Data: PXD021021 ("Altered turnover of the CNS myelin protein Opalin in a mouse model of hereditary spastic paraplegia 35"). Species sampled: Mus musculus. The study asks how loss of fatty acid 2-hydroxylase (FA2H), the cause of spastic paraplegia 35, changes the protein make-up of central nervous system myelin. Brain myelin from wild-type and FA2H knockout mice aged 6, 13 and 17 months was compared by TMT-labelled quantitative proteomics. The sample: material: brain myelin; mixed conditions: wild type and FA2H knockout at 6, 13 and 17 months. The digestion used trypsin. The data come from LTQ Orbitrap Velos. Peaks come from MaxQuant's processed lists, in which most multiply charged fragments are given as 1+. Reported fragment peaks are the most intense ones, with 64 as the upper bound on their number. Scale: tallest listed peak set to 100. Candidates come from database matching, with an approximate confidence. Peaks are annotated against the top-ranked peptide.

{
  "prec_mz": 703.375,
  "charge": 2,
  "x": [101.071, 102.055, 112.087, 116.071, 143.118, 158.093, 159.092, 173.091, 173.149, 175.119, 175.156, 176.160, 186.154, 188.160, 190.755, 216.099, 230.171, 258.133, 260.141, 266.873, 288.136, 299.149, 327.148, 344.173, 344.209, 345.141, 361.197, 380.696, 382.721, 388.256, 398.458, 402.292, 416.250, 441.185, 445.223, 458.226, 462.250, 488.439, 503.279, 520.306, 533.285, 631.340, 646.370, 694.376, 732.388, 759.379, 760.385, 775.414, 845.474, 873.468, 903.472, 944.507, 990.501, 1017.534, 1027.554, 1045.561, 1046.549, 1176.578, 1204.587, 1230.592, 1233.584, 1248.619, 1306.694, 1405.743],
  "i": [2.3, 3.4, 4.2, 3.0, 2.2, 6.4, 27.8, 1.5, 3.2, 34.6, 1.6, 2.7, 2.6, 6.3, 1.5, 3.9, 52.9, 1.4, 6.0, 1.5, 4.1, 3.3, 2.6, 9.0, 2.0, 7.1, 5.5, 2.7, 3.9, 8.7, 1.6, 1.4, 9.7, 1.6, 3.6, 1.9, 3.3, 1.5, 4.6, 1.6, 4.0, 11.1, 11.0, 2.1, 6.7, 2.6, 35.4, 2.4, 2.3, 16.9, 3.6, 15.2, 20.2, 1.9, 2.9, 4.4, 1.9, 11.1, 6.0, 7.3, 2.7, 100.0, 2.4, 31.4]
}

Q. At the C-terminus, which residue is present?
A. Arginine (R).

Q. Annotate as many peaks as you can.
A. y1+ 175.119, y2+ 361.197, y3+ 462.250, y4+ 533.285, y5+ 646.370, y6+ 775.414, y7+ 903.472, y8+ 990.501, b1+ 416.250, b2+ 503.279, b3+ 631.340, b4+ 760.385, b5+ 873.468, b6+ 944.507, b7+ 1045.561, y1-NH3+ 158.093, y2-NH3+ 344.173, y3-NH3+ 445.223, b7-H2O+ 1027.554, a1+ 388.256, a4+ 732.388, a5+ 845.474, precursor-H2O++ 694.376, precursor+ 1405.743, int. AT 173.091, int. SQ 216.099, int. TW-CO 260.141, int. TW 288.136, int. SQE 345.141, int. SQEL 458.226, Q immonium 101.071, E immonium 102.055, R-NH3 immonium 112.087, W immonium 159.092, cleaved tag 230.171

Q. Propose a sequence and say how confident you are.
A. (tmt)-WSQELATWR (99%)

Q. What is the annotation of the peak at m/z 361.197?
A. m/z 361.197 is y2+: the last 2 residues (WR), charge 1+.

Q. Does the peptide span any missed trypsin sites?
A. Zero missed sites.

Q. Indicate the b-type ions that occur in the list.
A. b1, b2, b3, b4, b5, b6 and b7.

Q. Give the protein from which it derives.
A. Semaphorin-4D (Sema4d, D3Z3P4), residues 152 to 160.